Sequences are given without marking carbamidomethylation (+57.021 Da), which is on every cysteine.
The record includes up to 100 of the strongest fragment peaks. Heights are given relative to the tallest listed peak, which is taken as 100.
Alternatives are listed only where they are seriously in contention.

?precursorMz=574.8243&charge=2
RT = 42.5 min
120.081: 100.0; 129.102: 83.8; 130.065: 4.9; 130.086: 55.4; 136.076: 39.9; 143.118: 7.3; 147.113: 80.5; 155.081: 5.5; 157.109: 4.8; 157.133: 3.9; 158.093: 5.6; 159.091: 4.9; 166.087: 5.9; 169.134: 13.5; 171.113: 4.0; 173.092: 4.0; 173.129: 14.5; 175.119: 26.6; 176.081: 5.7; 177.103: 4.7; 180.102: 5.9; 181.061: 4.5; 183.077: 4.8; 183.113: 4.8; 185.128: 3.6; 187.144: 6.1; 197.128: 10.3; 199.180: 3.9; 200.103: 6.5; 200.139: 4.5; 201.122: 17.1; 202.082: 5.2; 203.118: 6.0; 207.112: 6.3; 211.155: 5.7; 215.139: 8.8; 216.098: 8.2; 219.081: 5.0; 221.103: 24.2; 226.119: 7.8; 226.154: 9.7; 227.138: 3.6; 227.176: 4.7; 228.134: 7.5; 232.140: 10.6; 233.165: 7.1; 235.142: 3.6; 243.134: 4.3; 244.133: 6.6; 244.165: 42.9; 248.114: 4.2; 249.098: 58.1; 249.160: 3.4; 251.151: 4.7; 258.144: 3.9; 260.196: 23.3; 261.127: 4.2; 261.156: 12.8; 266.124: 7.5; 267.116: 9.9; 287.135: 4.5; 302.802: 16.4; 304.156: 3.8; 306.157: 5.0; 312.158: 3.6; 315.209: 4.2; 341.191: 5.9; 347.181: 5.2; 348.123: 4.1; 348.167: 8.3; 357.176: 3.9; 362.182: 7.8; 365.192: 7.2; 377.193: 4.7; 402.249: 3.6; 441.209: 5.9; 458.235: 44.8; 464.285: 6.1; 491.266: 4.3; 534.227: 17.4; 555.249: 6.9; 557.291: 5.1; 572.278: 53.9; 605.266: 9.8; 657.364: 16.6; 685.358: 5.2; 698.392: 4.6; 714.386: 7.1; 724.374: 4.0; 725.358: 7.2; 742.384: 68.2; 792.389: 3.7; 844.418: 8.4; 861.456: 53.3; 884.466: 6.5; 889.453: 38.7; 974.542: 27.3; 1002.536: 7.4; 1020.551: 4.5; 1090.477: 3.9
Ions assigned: F immonium 120.081; y1-H2O 129.102; y1-NH3 130.086; y1 147.113; y2 260.196; b4-NH3 441.209; b4 458.235; y4 464.285; b5-NH3 555.249; b5 572.278; a6 657.364; b6 685.358; a7 714.386; b7-H2O 724.374; b7-NH3 725.358; b7 742.384; a8 861.456; b8 889.453; a9 974.542; b9 1002.536
Likeliest peptide: RVSDNIGFLK, probability 99%
PTMs: none
Calculated monoisotopic mass: 1147.6350 Da
Mass error: -0.8 ppm
Bonds covered: 6 of 9
Protein match: Valine--tRNA ligase (valS, B4F2M9)
Measured neutral mass: 1147.634 Da
Residues the ladder does not order: R1-D4

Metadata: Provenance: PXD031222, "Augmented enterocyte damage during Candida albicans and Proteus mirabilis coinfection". The study's record names Candida albicans and Proteus mirabilis HI4320. The sample: strain: HI4320; medium: KBM cell culture medium; treatment: none (unconditioned medium); time: 5 h. Proteolysis was carried out with trypsin. Data were collected on Q Exactive HF.